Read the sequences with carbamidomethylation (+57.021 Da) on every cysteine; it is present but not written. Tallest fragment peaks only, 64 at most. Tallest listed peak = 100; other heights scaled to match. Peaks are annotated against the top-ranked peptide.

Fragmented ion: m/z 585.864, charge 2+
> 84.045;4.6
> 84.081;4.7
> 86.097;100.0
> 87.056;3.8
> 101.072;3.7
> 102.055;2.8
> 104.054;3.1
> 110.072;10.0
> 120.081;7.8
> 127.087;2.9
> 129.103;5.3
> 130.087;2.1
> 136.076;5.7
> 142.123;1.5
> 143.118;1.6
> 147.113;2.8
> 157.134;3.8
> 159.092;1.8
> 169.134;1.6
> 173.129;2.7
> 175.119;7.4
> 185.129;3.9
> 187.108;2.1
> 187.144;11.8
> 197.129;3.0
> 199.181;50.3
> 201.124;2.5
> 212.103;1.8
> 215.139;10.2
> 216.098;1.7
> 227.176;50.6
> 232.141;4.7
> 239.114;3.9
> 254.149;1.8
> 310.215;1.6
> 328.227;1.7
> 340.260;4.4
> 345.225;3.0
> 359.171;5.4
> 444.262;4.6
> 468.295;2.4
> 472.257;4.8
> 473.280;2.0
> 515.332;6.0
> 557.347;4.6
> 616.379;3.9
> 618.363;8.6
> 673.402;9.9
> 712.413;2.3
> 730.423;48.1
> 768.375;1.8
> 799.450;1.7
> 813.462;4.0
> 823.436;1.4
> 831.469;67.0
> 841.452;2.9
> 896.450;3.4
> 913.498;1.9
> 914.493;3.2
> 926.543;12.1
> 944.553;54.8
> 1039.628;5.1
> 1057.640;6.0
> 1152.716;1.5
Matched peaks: imm L/I (86.097), y1 (175.119), internal LT-CO (187.144), internal LT-H2O (197.129), a2 (199.181), internal LT (215.139), internal TGG (216.098), b2 (227.176), y2 (232.141), b3 (340.260), y3 (345.225), y5 (515.332), y6 (616.379), y7 (673.402), y8-H2O (712.413), y8 (730.423), y9-H2O (813.462), y9 (831.469), y10-H2O (926.543), y10 (944.553), y11-H2O (1039.628), y11 (1057.640)
Leading candidate: ILLTGGTGLIGR
How sure: almost certain
Also possible: none close
Modified residues: none; Molecular formula: C52H95N15O15; Bond coverage: 10 of 11; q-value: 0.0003; Neutral mass: 1169.713 Da; Stretches of unproven order: G8-L9

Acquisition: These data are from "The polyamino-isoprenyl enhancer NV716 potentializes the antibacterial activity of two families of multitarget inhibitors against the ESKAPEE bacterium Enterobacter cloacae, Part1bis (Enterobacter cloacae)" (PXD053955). Sample organism: Enterobacter cloacae. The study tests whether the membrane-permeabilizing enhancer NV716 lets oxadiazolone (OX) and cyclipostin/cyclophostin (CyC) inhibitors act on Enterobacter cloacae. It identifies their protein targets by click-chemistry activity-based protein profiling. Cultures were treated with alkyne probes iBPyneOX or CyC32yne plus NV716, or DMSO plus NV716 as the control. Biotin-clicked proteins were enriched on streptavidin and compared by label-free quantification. Conditions of this sample: strain: ATCC 23355; material: cell lysate; extract: streptavidin enrichment of click-labelled proteins. Digestion: trypsin. The spectra were recorded on Q Exactive Plus. Where isotope peaks gave a fragment's charge, it was converted to its singly charged m/z.